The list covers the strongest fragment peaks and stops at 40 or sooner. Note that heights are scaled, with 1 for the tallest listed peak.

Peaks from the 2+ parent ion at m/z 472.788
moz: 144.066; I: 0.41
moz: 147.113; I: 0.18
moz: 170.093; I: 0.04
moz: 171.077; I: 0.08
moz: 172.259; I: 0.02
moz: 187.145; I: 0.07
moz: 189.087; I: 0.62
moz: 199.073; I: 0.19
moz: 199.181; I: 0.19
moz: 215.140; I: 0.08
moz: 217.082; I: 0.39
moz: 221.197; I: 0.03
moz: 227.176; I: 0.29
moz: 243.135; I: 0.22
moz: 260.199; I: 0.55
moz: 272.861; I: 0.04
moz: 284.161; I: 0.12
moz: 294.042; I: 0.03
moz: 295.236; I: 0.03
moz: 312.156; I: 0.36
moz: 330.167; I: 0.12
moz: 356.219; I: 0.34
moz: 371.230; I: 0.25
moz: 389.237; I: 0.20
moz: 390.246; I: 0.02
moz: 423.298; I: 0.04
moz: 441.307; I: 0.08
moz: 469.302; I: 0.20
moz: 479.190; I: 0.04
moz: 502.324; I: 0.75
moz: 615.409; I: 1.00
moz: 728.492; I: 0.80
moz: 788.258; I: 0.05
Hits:
1) ESLLELLK: probable
2) ESLLLELK: outside chance
Chemical formula: C43H77N9O14 | Theoretical neutral mass: 943.5590 Da | Explained intensity: 80% | Bonds covered: 5 of 7 | Protein match: Uncharacterized protein (Q0WLR6) | Measured neutral mass: 943.561 Da | Residues whose order the peaks leave open: E1-S2, E5-L6
Identified fragments for the first candidate: y1 = 147.113 | a2 = 189.087 | b2-H2O = 199.073 | internal LL-CO = 199.181 | internal LE-CO = 215.140 | b2 = 217.082 | internal LL = 227.176 | internal LE = 243.135 | y2 = 260.199 | b3-H2O = 312.156 | b3 = 330.167 | internal LLE = 356.219 | internal LLEL = 469.302 | y4 = 502.324 | y5 = 615.409 | y6 = 728.492

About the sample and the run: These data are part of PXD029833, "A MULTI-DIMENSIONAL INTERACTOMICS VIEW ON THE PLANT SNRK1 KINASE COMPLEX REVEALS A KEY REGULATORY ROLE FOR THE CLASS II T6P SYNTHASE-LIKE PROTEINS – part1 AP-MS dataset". The material is from Arabidopsis thaliana. The enzyme used for digestion was trypsin.